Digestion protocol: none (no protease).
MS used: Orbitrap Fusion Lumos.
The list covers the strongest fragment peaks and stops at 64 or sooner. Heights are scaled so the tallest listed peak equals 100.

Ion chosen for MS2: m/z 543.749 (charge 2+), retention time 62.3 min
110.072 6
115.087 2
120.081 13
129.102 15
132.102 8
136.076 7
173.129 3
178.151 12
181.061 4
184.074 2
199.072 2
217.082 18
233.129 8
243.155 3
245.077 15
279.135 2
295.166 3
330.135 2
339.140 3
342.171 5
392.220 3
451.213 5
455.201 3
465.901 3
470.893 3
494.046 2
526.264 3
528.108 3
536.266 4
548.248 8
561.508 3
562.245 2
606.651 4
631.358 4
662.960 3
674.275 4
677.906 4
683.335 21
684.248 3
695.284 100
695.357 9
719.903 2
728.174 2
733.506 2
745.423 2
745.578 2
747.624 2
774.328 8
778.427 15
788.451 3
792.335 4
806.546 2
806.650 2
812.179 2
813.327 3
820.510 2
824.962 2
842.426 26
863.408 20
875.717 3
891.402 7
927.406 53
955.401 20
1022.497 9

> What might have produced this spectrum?
* DEFRM(ox)PYL (firm)

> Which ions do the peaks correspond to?
132.10	y1
295.17	y2
392.22	y3
695.36	y5
842.43	y6
245.08	b2
548.25	b4
695.28	b5
792.34	b6
955.40	b7
631.36	y5-CH4SO
778.43	y6-CH4SO
339.14	b5-H2O^2+
774.33	b6-H2O
891.40	b7-CH4SO
217.08	a2
927.41	a7
451.21	int FRM(ox)
120.08	imm F
136.08	imm Y

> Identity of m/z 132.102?
That's y1 at m/z 132.102, in other words the last residue (L), charge 1+.

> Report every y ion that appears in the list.
y1, y2, y3, y5 and y6.

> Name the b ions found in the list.
b2, b4, b5, b6 and b7.

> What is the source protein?
Double-stranded RNA-binding protein Staufen homolog 1 (STAU1, O95793), residues 401 to 408.